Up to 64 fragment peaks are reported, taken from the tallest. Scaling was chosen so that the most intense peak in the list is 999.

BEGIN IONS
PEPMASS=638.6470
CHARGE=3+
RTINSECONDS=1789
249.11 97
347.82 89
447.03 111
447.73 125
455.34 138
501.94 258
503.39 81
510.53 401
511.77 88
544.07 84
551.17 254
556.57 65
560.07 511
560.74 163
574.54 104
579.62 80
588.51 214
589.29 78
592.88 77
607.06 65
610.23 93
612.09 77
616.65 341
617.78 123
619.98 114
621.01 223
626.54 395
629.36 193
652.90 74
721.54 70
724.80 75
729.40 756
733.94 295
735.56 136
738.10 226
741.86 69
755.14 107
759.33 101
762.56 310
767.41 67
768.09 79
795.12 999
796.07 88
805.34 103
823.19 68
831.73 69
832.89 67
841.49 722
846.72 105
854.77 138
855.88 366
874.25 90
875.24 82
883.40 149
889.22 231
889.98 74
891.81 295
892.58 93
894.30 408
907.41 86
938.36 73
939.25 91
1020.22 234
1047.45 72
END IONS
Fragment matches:
y4	447.03
y8^2	447.73
b9^2	510.53
b10-H2O^2	551.17
b10^2	560.07
b11-H2O^2	579.62
b11^2	588.51
b12^2	652.90
y6	738.10
b14^2	762.56
y7	795.12
y7 13C	796.07
y15^2	841.49
b15-H2O^2	846.72
b15^2	855.88
y16^2	891.81
y8	894.30
b9	1020.22
Top hit: MTFKEPASQVGQYGWGK (prob. 99%)
Modified residues: none; Molecular formula: C87H128N22O25S; Calculated mass: 1912.9142 Da; Error: +2.6 ppm; Bonds covered: 9 of 16; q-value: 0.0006; Protein: S1 motif domain-containing protein (C8U37_10754, A0A2T5ILI3); Observed mass: 1912.919 Da; Order not fixed by the main ion series: F3-Q9, G16-K17

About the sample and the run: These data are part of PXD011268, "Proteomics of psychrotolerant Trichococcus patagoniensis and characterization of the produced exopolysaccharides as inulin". The sample comes from Trichococcus patagoniensis. The study examines cold adaptation in the psychrotolerant bacterium Trichococcus patagoniensis, which grows best at 30 °C but can grow below 0 °C and produces exopolysaccharide in the cold. Proteomes of cells grown at 0 °C and 30 °C were compared in quadruplicate cultures. Each sample was split into 4 gel slices, and the exopolysaccharide was characterised. Conditions of this sample: strain: DSM 18806T; material: cells; treatment: growth at 0 °C; extract: French press lysate, in-gel tryptic digest; fraction: gel slice d. The protease here was trypsin. The measurements used LTQ Orbitrap as the mass spectrometer and CID for fragmentation. Low-resolution MS/MS; allow 0.5 m/z on fragment masses.